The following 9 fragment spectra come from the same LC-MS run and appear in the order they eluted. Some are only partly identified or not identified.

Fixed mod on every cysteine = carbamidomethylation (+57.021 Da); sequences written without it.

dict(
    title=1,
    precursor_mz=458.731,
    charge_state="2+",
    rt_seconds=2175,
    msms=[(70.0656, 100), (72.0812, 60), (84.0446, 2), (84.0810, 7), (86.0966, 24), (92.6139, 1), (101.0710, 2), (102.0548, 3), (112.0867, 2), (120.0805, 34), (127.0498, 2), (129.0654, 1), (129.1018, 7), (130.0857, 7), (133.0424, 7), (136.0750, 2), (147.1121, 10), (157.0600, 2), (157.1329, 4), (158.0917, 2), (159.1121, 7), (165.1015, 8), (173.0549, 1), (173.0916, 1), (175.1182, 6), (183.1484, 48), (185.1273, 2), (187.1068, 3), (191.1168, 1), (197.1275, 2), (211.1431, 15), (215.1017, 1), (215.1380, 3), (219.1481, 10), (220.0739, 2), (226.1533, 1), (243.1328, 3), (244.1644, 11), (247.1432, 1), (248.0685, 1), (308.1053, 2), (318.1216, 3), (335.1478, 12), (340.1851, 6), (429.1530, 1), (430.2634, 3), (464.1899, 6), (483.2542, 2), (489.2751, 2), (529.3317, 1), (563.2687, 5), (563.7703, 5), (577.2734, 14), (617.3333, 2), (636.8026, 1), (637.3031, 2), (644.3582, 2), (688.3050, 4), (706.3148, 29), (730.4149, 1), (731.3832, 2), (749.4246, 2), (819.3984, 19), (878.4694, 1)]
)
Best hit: PLEIECR - very strong
Modified residues: only the fixed ones
Calculated monoisotopic mass: 915.4484 Da
Order not shown by the fragments: none
Peak labels: 175.1182 y1; 335.1478 y2; 464.1899 y3; 577.2734 y4; 706.3148 y5; 819.3984 y6; 211.1431 b2; 340.1851 b3; 158.0917 y1-NH3; 318.1216 y2-NH3; 688.3050 y5-H2O; 183.1484 a2; 215.1380 int(LE-CO); 243.1328 int(LE); 70.0656 imm(P); 84.0446 imm(E-H2O); 86.0966 imm(L/I); 102.0548 imm(E); 112.0867 imm(R-NH3); 133.0424 imm(C(cam))

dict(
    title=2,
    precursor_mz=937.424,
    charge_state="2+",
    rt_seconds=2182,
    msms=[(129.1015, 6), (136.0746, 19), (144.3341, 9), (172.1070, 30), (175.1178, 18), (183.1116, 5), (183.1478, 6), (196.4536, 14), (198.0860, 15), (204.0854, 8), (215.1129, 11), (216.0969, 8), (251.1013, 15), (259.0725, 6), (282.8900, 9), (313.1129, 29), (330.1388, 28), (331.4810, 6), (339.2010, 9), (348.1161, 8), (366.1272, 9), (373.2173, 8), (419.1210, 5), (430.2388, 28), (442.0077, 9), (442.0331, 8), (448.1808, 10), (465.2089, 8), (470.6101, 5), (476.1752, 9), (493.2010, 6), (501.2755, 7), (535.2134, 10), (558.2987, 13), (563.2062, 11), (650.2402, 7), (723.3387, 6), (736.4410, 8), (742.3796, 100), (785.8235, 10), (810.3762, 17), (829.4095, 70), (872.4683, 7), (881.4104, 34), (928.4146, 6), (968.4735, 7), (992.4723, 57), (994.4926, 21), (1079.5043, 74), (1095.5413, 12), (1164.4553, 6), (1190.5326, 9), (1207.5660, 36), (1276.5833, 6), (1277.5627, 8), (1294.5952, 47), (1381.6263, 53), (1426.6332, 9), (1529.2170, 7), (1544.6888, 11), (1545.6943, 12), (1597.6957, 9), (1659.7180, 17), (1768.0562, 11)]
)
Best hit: GR[Deamidated]DYSSQSYSPSGAGPTR - strong
Modified residues: citrullination on R2
Calculated monoisotopic mass: 1872.8238 Da
Order not shown by the fragments: G1-R2, P11-S12, P16-T17
Peak labels: 175.1178 y1; 373.2173 y3; 430.2388 y4; 501.2755 y5; 558.2987 y6; 742.3796 y8; 829.4095 y9; 992.4723 y10; 1079.5043 y11; 1207.5660 y12; 1294.5952 y13; 1381.6263 y14; 1544.6888 y15; 1659.7180 y16; 215.1129 b2; 330.1388 b3; 493.2010 b4; 1190.5326 y12-NH3; 1276.5833 y13-H2O; 1277.5627 y13-NH3; 198.0860 b2-NH3; 313.1129 b3-NH3; 476.1752 b4-NH3; 563.2062 b5-NH3; 650.2402 b6-NH3; 465.2089 a4; 928.4146 prec-H2O^2+; 216.0969 int(SQ); 251.1013 int(YS); 348.1161 int(DYS-H2O); 366.1272 int(DYS); 136.0746 imm(Y); 1545.6943 y15 M+1

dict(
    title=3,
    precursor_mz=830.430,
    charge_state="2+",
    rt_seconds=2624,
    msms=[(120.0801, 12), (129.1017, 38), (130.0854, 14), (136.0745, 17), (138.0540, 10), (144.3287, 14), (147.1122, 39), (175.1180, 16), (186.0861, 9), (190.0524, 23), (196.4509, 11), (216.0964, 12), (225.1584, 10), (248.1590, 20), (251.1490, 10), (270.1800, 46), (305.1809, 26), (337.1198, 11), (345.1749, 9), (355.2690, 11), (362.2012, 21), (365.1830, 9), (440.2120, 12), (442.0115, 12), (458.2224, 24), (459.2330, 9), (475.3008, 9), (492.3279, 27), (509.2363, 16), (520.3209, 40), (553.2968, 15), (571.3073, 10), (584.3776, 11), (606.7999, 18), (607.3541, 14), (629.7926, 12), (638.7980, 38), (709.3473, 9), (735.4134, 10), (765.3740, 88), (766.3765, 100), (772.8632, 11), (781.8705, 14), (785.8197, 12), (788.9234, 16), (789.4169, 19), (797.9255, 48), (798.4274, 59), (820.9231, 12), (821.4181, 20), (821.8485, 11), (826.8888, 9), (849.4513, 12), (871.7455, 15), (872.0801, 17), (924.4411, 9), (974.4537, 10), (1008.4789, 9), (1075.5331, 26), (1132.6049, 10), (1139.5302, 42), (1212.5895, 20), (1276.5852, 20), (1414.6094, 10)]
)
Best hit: VGLLHSQNTSLM[Oxidation]NTK selected as M+1 - very strong
Modified residues: oxidation on M12
Calculated monoisotopic mass: 1657.8458 Da
Order not shown by the fragments: V1-L3, S10-L11
Peak labels: 147.1122 y1; 248.1590 y2; 362.2012 y3; 509.2363 y4; 709.3473 y6; 924.4411 y8; 1139.5302 y10; 1276.5852 y11; 638.7980 y11^2+; 270.1800 b3; 520.3209 b5; 607.3541 b6; 735.4134 b7; 849.4513 b8; 130.0854 y1-NH3; 345.1749 y3-NH3; 1075.5331 y10-CH4SO; 1212.5895 y11-CH4SO; 606.7999 y11-CH4SO^2+; 629.7926 y11-H2O^2+; 1132.6049 b11-H2O; 129.1017 a2; 492.3279 a5; 797.9255 prec-CH4SO^2+; 820.9231 prec-H2O^2+; 821.4181 prec-NH3^2+; 798.4274 prec-CH4SO^2+ M+1

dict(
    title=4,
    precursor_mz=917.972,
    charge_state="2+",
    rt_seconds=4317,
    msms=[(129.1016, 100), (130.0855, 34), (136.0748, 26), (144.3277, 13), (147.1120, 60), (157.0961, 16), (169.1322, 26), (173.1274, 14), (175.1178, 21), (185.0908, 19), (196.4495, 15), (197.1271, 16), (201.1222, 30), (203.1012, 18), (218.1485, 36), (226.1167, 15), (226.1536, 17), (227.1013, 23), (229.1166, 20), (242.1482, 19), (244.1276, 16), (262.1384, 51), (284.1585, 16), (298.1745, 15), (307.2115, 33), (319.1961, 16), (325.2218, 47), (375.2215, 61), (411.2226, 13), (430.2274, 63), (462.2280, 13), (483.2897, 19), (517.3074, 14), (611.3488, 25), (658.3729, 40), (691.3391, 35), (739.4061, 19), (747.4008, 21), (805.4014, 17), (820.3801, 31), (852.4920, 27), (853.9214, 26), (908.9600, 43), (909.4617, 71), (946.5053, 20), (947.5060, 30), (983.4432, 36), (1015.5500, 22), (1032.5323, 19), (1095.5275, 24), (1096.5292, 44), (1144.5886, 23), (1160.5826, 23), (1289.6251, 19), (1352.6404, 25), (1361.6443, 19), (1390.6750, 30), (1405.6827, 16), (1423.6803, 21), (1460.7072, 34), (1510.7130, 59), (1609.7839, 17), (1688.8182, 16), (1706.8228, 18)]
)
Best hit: KPVSAQQLYECGVLDK - very strong
Modified residues: only the fixed ones
Calculated monoisotopic mass: 1833.9295 Da
Order not shown by the fragments: C11-G12
Peak labels: 147.1120 y1; 262.1384 y2; 375.2215 y3; 691.3391 y6; 820.3801 y7; 983.4432 y8; 1096.5292 y9; 1352.6404 y11; 1423.6803 y12; 1510.7130 y13; 1609.7839 y14; 1706.8228 y15; 853.9214 y15^2+; 226.1536 b2; 325.2218 b3; 483.2897 b5; 611.3488 b6; 739.4061 b7; 852.4920 b8; 1015.5500 b9; 1144.5886 b10; 1361.6443 b12; 1460.7072 b13; 1688.8182 b15; 129.1016 y1-H2O; 130.0855 y1-NH3; 244.1276 y2-H2O; 307.2115 b3-H2O; 908.9600 prec-H2O^2+; 909.4617 prec-NH3^2+; 157.0961 int(GV); 169.1322 int(PV-CO); 197.1271 int(PV); 201.1222 int(LD-CO); 229.1166 int(LD); 242.1482 int(QL); 284.1585 int(PVS); 136.0748 imm(Y)

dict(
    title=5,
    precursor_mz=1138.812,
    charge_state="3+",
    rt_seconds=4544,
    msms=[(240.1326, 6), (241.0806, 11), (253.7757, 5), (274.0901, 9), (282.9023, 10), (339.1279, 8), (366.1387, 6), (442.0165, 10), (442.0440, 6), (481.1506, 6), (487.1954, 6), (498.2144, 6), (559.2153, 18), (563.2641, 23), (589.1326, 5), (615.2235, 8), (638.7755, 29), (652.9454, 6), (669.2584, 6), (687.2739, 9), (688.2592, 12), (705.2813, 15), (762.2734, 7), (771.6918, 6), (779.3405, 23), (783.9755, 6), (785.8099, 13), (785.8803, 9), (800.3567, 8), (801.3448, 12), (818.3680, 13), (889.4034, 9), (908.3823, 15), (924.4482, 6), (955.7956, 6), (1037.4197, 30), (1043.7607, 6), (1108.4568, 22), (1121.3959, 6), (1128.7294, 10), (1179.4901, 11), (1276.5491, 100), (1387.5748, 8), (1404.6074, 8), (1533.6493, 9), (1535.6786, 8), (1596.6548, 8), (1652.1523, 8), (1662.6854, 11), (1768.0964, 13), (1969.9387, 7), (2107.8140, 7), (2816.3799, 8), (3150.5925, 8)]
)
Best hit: QSASMAEIATEDGTTEEEEQPAAEESEGTEEK selected as M+1 - strong
Modified residues: none
Calculated monoisotopic mass: 3412.4108 Da
Order not shown by the fragments: Q1-E7, T10-E17, S26-E27, G28-K32
Peak labels: 563.2641 y5; 779.3405 y7; 908.3823 y8; 1037.4197 y9; 1108.4568 y10; 1179.4901 y11; 1276.5491 y12; 638.7755 y12^2+; 1404.6074 y13; 1533.6493 y14; 1662.6854 y15; 705.2813 b7; 818.3680 b8; 889.4034 b9; 1387.5748 y13-NH3; 487.1954 b5-H2O; 559.2153 b6-NH3; 687.2739 b7-H2O; 688.2592 b7-NH3; 800.3567 b8-H2O; 801.3448 b8-NH3; 240.1326 int(PAA); 498.2144 int(PAAEE)

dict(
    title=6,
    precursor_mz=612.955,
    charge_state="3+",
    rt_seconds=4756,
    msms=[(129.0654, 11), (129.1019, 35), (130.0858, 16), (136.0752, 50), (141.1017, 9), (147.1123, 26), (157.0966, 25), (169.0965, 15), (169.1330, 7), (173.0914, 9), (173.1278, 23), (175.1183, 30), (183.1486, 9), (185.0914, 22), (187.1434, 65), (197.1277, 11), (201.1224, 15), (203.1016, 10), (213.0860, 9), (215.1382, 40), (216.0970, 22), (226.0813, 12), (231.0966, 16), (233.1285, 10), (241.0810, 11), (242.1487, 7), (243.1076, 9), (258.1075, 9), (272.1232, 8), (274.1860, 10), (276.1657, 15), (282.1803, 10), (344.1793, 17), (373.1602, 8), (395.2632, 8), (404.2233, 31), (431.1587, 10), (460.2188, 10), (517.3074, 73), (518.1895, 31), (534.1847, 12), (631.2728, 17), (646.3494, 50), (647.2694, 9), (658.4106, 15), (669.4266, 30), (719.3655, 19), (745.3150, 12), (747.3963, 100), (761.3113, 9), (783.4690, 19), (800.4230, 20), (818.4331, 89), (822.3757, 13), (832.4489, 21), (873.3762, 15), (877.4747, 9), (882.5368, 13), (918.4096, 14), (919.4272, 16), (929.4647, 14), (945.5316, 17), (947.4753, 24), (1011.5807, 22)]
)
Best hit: SPSM[Oxidation]DLNQEATELQTR selected as M+1 - very strong
Modified residues: oxidation on M4
Calculated monoisotopic mass: 1834.8367 Da
Order not shown by the fragments: S1-P2, M4-D5
Peak labels: 175.1183 y1; 276.1657 y2; 404.2233 y3; 517.3074 y4; 646.3494 y5; 747.3963 y6; 818.4331 y7; 947.4753 y8; 185.0914 b2; 272.1232 b3; 534.1847 b5; 647.2694 b6; 761.3113 b7; 800.4230 y7-H2O; 929.4647 y8-H2O; 157.0966 a2; 344.1793 int(TEL)

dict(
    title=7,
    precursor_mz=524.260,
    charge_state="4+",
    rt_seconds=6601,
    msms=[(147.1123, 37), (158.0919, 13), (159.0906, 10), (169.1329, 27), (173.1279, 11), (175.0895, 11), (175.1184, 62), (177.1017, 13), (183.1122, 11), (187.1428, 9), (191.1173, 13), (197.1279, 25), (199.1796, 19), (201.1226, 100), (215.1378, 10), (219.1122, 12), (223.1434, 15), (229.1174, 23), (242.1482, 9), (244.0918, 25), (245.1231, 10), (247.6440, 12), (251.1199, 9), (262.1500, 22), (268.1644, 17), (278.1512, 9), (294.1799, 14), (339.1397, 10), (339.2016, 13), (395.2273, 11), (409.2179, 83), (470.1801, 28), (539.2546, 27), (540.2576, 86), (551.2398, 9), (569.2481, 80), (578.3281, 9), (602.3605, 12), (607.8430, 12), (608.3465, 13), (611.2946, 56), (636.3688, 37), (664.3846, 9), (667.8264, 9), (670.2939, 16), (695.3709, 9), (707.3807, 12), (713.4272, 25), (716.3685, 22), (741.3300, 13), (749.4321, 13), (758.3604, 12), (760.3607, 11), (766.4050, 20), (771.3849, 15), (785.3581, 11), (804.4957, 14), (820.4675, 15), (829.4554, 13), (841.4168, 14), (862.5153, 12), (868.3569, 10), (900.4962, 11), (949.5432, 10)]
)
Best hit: GSGHMVPSDKPVAAFAMFSR selected as M+2 - very strong
Modified residues: none
Calculated monoisotopic mass: 2091.0030 Da
Order not shown by the fragments: G1-H4, P7-D9, K10-A14
Peak labels: 175.1184 y1; 262.1500 y2; 409.2179 y3; 540.2576 y4; 611.2946 y5; 758.3604 y6; 339.1397 b4; 470.1801 b5; 569.2481 b6; 868.3569 b9; 667.8264 b14^2+; 158.0919 y1-NH3; 245.1231 y2-NH3; 741.3300 y6-NH3; 551.2398 b6-H2O; 242.1482 int(VAA); 268.1644 int(PVA); 339.2016 int(PVAA)

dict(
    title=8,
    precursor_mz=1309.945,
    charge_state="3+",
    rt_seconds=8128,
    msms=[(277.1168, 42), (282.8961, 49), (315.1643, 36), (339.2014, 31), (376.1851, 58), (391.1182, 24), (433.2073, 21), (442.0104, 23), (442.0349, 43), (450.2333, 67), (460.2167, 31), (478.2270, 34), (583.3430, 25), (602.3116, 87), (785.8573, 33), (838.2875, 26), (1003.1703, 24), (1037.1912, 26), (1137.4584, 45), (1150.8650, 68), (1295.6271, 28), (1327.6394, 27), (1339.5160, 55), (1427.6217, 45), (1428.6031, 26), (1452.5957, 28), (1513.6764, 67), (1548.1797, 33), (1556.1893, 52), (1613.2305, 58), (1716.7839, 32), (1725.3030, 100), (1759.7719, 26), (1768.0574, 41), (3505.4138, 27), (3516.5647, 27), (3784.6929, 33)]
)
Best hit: TGVGYPQLSAVIECADAAHGLGGHIISDGGCTCPGDVSK selected as M+1 - weak
Peak labels: 602.3116 y6; 1137.4584 y11; 1339.5160 y13; 1452.5957 y14; 1759.7719 y17; 1427.6217 y28^2+; 1556.1893 y31^2+; 315.1643 b4; 478.2270 b5; 1716.7839 y34-NH3^2+; 460.2167 b5-H2O; 450.2333 a5; 339.2014 int(PQL)

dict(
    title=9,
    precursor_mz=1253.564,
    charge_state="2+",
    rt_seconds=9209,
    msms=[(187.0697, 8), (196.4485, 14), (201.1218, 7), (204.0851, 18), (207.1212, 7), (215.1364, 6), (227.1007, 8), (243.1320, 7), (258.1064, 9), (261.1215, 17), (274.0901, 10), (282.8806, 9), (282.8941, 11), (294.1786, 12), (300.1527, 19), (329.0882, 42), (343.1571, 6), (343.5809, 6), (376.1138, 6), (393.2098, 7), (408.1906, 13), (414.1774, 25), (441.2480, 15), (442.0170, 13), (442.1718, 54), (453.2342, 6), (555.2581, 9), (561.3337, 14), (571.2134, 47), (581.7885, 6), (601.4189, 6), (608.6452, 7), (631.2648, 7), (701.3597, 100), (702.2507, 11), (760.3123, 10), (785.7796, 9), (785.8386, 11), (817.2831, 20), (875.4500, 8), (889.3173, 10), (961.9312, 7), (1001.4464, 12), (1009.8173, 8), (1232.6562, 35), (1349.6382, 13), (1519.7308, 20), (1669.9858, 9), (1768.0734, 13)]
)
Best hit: CQ[Ammonia-loss]GLEMDAVAVNEEYIPYFFK - moderate
Peak labels: 294.1786 y2; 441.2480 y3; 701.3597 y5; 1349.6382 y10; 1519.7308 y12; 329.0882 b3; 442.1718 b4; 571.2134 b5; 702.2507 b6; 817.2831 b7; 414.1774 a4; 187.0697 int(DA); 215.1364 int(LE-CO); 243.1320 int(LE); 261.1215 int(PY); 300.1527 int(GLE); 343.1571 int(VNE); 376.1138 int(EMD); 408.1906 int(PYF); 555.2581 int(PYFF)

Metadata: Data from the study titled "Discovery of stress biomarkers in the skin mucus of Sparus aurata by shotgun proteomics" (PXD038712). Sample organism: Sparus aurata. The peptides come from proteins digested with trypsin. Instrument for these spectra: Q Exactive.